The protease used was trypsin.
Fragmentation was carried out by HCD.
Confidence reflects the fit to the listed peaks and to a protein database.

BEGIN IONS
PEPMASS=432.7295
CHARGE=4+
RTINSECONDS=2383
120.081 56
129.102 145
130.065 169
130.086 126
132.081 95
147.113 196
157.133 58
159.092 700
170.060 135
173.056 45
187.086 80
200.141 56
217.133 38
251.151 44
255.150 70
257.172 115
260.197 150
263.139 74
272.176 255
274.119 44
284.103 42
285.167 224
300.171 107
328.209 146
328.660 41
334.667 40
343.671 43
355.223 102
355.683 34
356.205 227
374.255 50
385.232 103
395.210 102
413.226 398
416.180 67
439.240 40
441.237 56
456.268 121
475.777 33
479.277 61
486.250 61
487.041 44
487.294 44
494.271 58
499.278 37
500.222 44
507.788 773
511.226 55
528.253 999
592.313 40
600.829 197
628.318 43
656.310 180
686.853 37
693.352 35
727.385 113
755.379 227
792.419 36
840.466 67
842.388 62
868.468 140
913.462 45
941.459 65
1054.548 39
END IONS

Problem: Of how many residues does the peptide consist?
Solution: The peptide is 16 residues long.

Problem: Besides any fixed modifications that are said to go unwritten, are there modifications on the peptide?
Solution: None to report.

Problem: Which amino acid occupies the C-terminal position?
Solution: Lysine, written K.

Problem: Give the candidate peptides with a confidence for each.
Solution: RGAAGDWGERANQVLK
Conf.: 99%

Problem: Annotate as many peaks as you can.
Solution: {"129.102": "y1-H2O+", "130.086": "y1-NH3+", "147.113": "y1+", "159.092": "imm. W", "173.056": "internal GD", "257.172": "a3+", "260.197": "y2+", "285.167": "b3+", "328.209": "a4+", "356.205": "b4+", "385.232": "a5+", "413.226": "b5+", "479.277": "y8++", "499.278": "y9-NH3++", "507.788": "y9++", "511.226": "b6-NH3+", "528.253": "b6+", "592.313": "y10-NH3++", "600.829": "y10++", "686.853": "y12++"}

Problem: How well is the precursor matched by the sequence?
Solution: The mass error is +1.5 ppm, as the calculated m/z is 432.7289.

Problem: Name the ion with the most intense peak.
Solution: At m/z 528.253 the ion is b6+, which denotes the first 6 residues (RGAAGD), charge 1+.

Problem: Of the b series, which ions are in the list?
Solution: b3, b4, b5 and b6.

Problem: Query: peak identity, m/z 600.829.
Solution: m/z 600.829 is identified as y10++, representing the last 10 residues (WGERANQVLK), charge 2+.